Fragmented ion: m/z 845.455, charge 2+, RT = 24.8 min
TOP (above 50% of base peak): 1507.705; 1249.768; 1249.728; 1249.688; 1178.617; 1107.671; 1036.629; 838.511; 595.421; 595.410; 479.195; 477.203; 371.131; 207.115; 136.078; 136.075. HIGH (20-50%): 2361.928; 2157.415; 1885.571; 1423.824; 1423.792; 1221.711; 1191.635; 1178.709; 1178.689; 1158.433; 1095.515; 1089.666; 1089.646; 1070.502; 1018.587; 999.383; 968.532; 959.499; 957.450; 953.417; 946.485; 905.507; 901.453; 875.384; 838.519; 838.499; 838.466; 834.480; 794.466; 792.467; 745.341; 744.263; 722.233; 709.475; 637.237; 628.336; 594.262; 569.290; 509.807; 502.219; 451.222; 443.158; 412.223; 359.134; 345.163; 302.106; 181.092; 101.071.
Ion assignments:
ion	m/z
b5	595.421
b6 +N	709.475
b7 +E	838.511
b9 +PT	1036.629
b10 +A	1107.671
b11 +A	1178.689
b12 +A	1249.728
b9-H2O	1018.587
b9-H2O 2+	509.807
b10-H2O	1089.646
internal PTAAA	412.223
imm. Y	136.075
Top hit: ILRVINEPTAAAMAYG - strong
Modifications: none; Elemental formula: C75H124N20O22S; Calculated mass: 1688.8920 Da; Share of listed intensity explained: 22%; Bond coverage: 7 of 15; From protein: Heat shock 70 kDa protein 13 (HSPA13, P48723); Organism: Homo sapiens; Neutral mass: 1688.895 Da; Stretches of unproven order: I1-I5, P8-T9, M13-G16

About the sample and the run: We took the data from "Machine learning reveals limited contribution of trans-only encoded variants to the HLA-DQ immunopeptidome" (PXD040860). The sample was taken from Homo sapiens. Was there a digestion step? No, the peptides were measured without protease treatment. MS used: TripleTOF 5600.